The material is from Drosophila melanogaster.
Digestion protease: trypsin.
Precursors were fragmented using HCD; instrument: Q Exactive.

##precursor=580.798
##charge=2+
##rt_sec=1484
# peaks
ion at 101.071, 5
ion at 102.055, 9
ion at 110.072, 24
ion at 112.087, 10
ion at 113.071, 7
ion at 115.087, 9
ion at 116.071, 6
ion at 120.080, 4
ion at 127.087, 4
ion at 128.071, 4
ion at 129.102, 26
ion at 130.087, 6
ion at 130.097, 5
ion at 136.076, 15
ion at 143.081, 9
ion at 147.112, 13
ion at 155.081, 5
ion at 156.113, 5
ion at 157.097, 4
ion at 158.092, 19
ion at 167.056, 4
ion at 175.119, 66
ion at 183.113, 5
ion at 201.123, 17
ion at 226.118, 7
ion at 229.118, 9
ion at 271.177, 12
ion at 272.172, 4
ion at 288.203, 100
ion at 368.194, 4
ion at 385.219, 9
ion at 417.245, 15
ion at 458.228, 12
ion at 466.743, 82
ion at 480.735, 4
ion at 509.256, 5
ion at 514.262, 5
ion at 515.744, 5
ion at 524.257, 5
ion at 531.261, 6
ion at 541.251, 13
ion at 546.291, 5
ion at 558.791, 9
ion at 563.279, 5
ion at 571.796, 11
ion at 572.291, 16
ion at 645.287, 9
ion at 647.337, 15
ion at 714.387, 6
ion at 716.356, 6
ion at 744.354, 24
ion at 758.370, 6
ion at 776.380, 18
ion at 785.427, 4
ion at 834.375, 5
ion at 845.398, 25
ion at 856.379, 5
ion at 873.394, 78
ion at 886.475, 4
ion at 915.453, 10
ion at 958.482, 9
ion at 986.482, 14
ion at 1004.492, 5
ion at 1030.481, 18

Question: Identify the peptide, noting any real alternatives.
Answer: LDRETEELR
Confidence: very high
Other possibilities: none

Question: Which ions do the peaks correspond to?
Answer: E immonium 102.055 | R-NH3 immonium 112.087 | y1-NH3 158.092 | y1 175.119 | a2 201.123 | b2 229.118 | y2-NH3 271.177 | y2 288.203 | b3-NH3 368.194 | b3 385.219 | y3 417.245 | y7-NH3^2+ 458.228 | y7^2+ 466.743 | b4 514.262 | y8-NH3^2+ 515.744 | y8^2+ 524.257 | y4 546.291 | p-H2O^2+ 571.796 | p-NH3^2+ 572.291 | y5 647.337 | a6 716.356 | b6 744.354 | y6-H2O 758.370 | y6 776.380 | a7 845.398 | b7 873.394 | y7-NH3 915.453 | a8 958.482 | b8 986.482 | y8-NH3 1030.481

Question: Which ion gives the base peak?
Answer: The peak at m/z 288.203 is y2: the last 2 residues (LR), charge 1+.

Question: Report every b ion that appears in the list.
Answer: b2, b3, b4, b6, b7 and b8.